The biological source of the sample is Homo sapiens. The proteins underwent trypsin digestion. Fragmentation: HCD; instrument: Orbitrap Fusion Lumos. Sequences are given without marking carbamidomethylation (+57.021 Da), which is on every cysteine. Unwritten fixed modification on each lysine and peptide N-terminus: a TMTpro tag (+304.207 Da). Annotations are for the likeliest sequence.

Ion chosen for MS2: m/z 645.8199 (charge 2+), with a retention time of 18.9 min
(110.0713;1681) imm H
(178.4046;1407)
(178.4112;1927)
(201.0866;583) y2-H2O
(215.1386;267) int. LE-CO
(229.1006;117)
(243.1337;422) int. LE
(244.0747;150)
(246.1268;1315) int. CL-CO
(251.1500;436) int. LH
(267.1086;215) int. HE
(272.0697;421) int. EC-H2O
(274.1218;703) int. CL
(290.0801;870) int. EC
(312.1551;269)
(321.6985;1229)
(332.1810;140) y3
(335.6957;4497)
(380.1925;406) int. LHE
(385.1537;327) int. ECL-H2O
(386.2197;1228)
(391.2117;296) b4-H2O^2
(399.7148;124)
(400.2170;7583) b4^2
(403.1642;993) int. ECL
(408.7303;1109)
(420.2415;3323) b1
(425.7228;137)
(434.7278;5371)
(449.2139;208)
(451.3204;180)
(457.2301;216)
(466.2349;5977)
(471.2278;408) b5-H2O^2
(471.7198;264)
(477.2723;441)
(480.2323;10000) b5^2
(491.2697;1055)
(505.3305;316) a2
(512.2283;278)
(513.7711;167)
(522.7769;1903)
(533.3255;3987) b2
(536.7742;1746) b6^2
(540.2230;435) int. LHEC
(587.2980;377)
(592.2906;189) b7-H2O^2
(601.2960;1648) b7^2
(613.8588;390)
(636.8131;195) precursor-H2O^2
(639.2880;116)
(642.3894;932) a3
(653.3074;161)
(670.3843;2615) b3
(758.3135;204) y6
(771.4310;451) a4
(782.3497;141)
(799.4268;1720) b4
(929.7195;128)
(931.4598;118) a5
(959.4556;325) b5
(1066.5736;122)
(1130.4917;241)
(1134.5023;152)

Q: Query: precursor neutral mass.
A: Taking the proton mass 1.00728 off the m/z and then multiplying by 2 gives 1289.625 Da.

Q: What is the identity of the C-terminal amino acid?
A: A, that is, alanine.

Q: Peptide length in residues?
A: Number of residues: 8.

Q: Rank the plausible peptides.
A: DLHECLEA - very strong

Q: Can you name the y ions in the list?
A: y3 and y6.

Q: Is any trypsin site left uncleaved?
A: The peptide contains none.

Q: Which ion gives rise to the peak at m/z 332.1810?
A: The ion y3 accounts for m/z 332.1810: the last 3 residues (LEA), charge 1+.

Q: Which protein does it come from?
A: Ubiquitin carboxyl-terminal hydrolase 25 (USP25, Q9UHP3), residues 332 to 339.